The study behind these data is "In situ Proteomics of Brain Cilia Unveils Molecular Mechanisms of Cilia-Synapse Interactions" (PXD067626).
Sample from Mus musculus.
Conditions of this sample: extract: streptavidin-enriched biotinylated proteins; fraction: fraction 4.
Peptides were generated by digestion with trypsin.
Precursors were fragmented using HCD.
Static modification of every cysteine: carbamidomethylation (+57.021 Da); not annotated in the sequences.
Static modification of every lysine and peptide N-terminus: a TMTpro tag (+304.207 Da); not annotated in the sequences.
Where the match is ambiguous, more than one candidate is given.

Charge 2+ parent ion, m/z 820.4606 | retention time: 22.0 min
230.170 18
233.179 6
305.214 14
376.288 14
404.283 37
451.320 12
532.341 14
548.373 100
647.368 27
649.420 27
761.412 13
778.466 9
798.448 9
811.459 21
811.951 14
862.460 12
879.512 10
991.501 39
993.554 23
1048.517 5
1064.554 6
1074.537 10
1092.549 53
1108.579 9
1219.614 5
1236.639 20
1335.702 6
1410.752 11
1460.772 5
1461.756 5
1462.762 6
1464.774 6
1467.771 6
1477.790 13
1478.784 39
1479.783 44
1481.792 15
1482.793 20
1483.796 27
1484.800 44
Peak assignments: cleaved tag (305.214); a1+ (376.288); b1+ (404.283); y1+ (451.320); b2+ (532.341); y2+ (548.373); b3+ (647.368); y3+ (649.420); b4+ (761.412); y4+ (778.466); parent-H2O++ (811.459); parent-NH3++ (811.951); b5+ (862.460); y5+ (879.512); b6+ (991.501); y6+ (993.554); a7+ (1064.554); b7-H2O+ (1074.537); b7+ (1092.549); y7+ (1108.579); y8-NH3+ (1219.614); y8+ (1236.639)
Possible sequences: {"VQDNTETPK": 0.99}
Theoretical neutral mass: 1638.9074 Da | Bonds covered: 8 of 8 | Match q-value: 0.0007 | From protein: Rab proteins geranylgeranyltransferase component A 1 (Chm, Q9QXG2) | Residues: 215-223 | Species: Mus musculus | Neutral mass: 1638.907 Da | Residues whose order the peaks leave open: none